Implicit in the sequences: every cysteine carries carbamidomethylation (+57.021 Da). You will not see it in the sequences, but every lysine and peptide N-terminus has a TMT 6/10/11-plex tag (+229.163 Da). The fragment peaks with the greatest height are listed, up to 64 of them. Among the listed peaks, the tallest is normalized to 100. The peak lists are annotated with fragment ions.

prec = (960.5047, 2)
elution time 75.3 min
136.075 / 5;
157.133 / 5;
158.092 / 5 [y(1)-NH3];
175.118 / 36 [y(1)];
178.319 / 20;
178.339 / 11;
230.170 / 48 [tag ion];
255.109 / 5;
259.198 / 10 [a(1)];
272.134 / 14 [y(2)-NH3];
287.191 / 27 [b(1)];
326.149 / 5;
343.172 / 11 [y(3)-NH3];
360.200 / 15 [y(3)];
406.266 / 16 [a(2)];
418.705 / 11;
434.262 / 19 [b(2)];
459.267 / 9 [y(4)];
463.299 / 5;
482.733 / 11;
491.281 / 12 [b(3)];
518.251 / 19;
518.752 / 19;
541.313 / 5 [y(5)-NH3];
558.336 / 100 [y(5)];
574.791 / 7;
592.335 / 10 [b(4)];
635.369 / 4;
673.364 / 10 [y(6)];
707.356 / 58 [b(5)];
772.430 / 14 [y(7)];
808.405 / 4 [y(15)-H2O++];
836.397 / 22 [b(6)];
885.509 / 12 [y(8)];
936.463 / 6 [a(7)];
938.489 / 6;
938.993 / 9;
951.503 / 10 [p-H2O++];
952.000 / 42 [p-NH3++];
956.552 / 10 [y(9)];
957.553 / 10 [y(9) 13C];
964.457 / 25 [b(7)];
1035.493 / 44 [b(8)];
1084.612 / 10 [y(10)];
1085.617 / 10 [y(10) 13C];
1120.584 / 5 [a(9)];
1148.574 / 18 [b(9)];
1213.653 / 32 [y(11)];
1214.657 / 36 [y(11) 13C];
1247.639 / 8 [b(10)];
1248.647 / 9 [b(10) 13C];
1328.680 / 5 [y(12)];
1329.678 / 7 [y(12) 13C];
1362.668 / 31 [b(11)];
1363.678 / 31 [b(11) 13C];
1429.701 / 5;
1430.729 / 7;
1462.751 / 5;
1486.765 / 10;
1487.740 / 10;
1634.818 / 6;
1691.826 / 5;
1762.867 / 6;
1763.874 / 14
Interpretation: GFGTDEQAIVDVVANR
P(correct): 0.99
Modifications: only the fixed ones | Molecular formula: C80[13C]4H135N22[15N]O28 | Error: -0.2 ppm | Matched intensity: 79% | Backbone bonds with an ion: 14 of 15 | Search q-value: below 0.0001 | Taxon: Homo sapiens | Observed mass: 1918.995 Da | Order not shown by the fragments: A14-N15

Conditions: Source species: Homo sapiens. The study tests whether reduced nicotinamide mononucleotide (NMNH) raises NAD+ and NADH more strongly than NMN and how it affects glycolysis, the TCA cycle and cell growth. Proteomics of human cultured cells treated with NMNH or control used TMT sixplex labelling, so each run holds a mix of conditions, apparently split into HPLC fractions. Experimental condition: material: cultured cells. The protein sample was treated with trypsin for digestion. Instrument and fragmentation method: Orbitrap Fusion Lumos, HCD.